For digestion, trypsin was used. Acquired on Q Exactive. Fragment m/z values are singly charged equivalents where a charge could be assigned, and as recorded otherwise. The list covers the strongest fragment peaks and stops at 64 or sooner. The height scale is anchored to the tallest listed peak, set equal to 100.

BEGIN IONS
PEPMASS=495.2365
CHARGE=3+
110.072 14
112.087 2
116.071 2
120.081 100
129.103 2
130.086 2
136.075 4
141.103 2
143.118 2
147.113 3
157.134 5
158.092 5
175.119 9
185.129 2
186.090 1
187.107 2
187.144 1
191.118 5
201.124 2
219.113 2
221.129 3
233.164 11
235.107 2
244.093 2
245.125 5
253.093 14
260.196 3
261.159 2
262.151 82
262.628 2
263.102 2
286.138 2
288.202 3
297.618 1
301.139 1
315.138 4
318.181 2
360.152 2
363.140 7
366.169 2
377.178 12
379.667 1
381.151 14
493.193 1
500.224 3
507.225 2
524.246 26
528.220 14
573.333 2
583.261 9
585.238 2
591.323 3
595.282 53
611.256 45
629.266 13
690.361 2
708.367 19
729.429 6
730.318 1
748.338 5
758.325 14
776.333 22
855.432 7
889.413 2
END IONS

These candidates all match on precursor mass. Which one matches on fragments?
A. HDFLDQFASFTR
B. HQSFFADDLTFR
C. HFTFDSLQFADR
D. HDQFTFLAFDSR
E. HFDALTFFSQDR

D

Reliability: confident, 99%
What each peak is: 110.072 is immonium H | 112.087 is immonium R-NH3 | 120.081 is immonium F | 157.134 is int(LA-CO) | 158.092 is y1-NH3 | 175.119 is y1 | 185.129 is int(LA) | 191.118 is int(AF-CO) | 219.113 is int(AF) | 233.164 is int(FL-CO) | 235.107 is int(FD-CO) | 244.093 is int(DQ) | 245.125 is y2-NH3 | 253.093 is b2 | 261.159 is int(FL) | 262.151 is y2 | 262.628 is y4++ | 263.102 is int(FD) | 315.138 is b5++ | 360.152 is y3-NH3 | 363.140 is b3-H2O | 377.178 is y3 | 379.667 is b6-H2O++ | 381.151 is b3 | 500.224 is a4 | 507.225 is y4-NH3 | 524.246 is y4 | 528.220 is b4 | 595.282 is y5 | 611.256 is b5-H2O | 629.266 is b5 | 690.361 is y6-H2O | 708.367 is y6 | 748.338 is a6 | 758.325 is b6-H2O | 776.333 is b6 | 855.432 is y7 | 889.413 is b7